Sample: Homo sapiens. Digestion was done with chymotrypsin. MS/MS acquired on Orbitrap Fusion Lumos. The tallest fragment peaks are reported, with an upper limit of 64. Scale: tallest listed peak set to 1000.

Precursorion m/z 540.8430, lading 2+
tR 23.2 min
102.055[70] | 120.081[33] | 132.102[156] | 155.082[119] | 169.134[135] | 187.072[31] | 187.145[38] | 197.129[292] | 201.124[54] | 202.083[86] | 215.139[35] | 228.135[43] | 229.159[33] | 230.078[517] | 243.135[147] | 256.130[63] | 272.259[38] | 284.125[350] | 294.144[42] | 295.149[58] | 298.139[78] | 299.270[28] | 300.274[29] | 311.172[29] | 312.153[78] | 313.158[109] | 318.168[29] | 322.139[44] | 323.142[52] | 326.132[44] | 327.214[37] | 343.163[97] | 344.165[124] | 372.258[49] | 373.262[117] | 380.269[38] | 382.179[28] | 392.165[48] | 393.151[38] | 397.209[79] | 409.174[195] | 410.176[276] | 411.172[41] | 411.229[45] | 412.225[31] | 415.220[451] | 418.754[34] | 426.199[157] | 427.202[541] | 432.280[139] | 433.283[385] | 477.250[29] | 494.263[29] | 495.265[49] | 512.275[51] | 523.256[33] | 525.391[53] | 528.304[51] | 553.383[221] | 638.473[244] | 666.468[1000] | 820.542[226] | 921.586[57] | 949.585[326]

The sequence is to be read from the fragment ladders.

The precursor is at m/z 540.8430, its charge is 2+, and its neutral mass is 1079.671 Da.

The y series is read from the C-terminus and starts from water plus a proton (19.018):
y1 132.102: +113.084 = L/I
y? 318.168: +186.066 = maybe W, or A + D, or E + G; order not shown
y? 415.220: +97.052 = P
y? 528.304: +113.084 = L/I
The last y ion falls 552.37 short of MH+, which corresponds to a gap, left open

From a start of one proton (1.007), the b ions read from the N-terminal end:
b? 327.214: +326.207 = a gap, left open
b? 553.383: +226.169 = perhaps L/I + L/I
b? 666.468: +113.085 = L/I
b? 820.542: +154.074 = maybe G + P; order not shown
b? 949.585: +129.043 = E
Gap between the last b ion and the whole peptide (MH+, less water): 113.08 = L/I

Between the cleavages of b 820.542 and y 318.168, by the precursor mass: 57.02 = G

That gives <326.207><226.169>LPGEL; these steps do not settle the rest. Leu and Ile weigh the same, so both are written L.

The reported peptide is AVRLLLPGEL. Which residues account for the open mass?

326.207 = AVR (calculated 326.207)
226.169 = LL (calculated 226.168)
Calculated mass 1079.670 Da; observed 1079.671 Da.

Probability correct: 99%
Fragment ions: 102.06 (immonium E) | 132.10 (y(1)) | 243.14 (y(2)-H2O) | 284.13 (int PGE) | 318.17 (y(3)) | 327.21 (b(3)) | 373.26 (b(7)-H2O++) | 397.21 (y(4)-H2O) | 415.22 (y(4)) | 525.39 (a(5)) | 528.30 (y(5)) | 553.38 (b(5)) | 638.47 (a(6)) | 666.47 (b(6)) | 820.54 (b(8)) | 921.59 (a(9)) | 949.59 (b(9))